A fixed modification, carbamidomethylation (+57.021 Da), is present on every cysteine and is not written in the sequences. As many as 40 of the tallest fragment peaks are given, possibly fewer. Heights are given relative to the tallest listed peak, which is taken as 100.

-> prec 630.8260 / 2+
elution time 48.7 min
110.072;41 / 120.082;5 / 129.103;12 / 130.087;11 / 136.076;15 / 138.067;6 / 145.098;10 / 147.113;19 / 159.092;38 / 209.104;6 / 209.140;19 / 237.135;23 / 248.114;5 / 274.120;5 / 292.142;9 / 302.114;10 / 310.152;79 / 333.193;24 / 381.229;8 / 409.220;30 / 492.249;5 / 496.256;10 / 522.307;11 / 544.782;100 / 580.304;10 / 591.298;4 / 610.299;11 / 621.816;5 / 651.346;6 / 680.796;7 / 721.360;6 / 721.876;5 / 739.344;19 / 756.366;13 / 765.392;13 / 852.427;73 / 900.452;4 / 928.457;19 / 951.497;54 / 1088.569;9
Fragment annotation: y1+ 147.113 | y2+ 333.193 | y3+ 496.256 | y4+ 610.299 | y5+ 739.344 | y6+ 852.427 | y7+ 951.497 | y8++ 544.782 | y9++ 580.304 | b3+ 310.152 | b4+ 409.220 | b5+ 522.307 | b6+ 651.346 | b7+ 765.392 | b8+ 928.457 | y1-H2O+ 129.103 | y1-NH3+ 130.087 | b3-H2O+ 292.142 | a2+ 145.098 | a4+ 381.229 | precursor-H2O++ 621.816 | AH internal 209.104 | HV-CO internal 209.140 | HV internal 237.135 | H immonium 110.072 | Y immonium 136.076 | W immonium 159.092
Peptide call: TAHVIENYWK (99%)
Mods: none
Monoisotopic mass: 1259.6299 Da
Matched intensity: 89%
Backbone bonds with an ion: 9 of 9
Stretches of unproven order: none

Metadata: Source species: Homo sapiens. These are HCD spectra.